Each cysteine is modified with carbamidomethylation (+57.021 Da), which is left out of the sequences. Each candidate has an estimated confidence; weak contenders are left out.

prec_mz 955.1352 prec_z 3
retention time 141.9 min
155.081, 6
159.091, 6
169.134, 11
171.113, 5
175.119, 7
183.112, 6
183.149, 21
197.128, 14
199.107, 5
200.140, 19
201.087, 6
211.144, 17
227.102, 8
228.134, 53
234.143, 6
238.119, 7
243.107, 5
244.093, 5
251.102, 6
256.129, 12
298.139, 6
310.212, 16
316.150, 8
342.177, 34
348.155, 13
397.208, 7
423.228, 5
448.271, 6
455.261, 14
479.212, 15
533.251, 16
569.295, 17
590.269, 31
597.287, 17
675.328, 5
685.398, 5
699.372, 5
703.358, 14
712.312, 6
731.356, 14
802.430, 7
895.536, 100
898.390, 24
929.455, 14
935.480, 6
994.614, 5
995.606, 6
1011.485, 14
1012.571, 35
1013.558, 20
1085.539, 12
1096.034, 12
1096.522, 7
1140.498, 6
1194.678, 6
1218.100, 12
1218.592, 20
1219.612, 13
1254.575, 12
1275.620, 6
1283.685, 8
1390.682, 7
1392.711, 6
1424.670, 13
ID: YSLDVPVLFNQYGLNEIWDAEYSK
Posterior probability: 99%
Chemical formula: C134H191N29O41
Error: +3.0 ppm
Intensity explained: 17%
Bonds covered: 12 of 23
From protein: Bacterial extracellular solute-binding protein, family 7 (SPO2606, Q5LQ89)
Organism: Ruegeria pomeroyi
Peak assignments:
y2 234.143
y3 397.208
y3²⁺ 199.107
y5 597.287
y6 712.312
y7 898.390
y8 1011.485
y9 1140.498
y10 1254.575
y12 1424.670
b2 251.102
b4 479.212
b6 675.328
immonium W 159.091

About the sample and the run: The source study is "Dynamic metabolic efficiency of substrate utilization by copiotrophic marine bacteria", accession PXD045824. Species in the dataset: Alteromonas macleodii and Ruegeria pomeroyi DSS-3. Sample conditions: strain: DSS-3; material: cells; medium: acetate. Digestion of the proteins employed trypsin. The peptides were measured on Orbitrap Fusion.